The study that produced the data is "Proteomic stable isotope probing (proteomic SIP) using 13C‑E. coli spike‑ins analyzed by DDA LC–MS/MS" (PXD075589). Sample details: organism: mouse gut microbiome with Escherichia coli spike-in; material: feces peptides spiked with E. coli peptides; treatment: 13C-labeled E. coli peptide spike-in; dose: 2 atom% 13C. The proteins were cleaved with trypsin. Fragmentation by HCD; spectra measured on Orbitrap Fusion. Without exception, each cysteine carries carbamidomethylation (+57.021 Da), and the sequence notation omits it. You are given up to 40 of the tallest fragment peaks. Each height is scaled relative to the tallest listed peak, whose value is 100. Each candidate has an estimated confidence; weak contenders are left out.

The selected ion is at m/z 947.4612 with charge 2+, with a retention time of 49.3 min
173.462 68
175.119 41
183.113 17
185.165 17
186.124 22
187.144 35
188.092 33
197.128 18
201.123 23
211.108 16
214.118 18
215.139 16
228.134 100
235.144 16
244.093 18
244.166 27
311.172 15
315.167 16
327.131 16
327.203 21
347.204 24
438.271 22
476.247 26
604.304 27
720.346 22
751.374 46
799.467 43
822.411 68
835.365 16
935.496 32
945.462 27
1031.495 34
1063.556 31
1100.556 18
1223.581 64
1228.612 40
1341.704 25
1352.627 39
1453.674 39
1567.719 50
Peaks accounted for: 175.119 is y1, 186.124 is int(NV-CO), 211.108 is b2-NH3, 214.118 is int(NV), 228.134 is b2, 315.167 is int(VNT), 327.203 is b3, 347.204 is y3, 476.247 is y4, 604.304 is y5, 751.374 is y6, 822.411 is y7, 935.496 is y8, 1063.556 is y9, 1223.581 is y10, 1352.627 is y11, 1453.674 is y12, 1567.719 is y13
Likeliest peptide: INVNTECQLAFQEATR (prob. 99%)
Modified residues: only the fixed ones
Formula: C79H128N24O28S
Intensity explained: 55%
Cleavages seen: 13 of 15
Order not shown by the fragments: I1-N2, A14-T15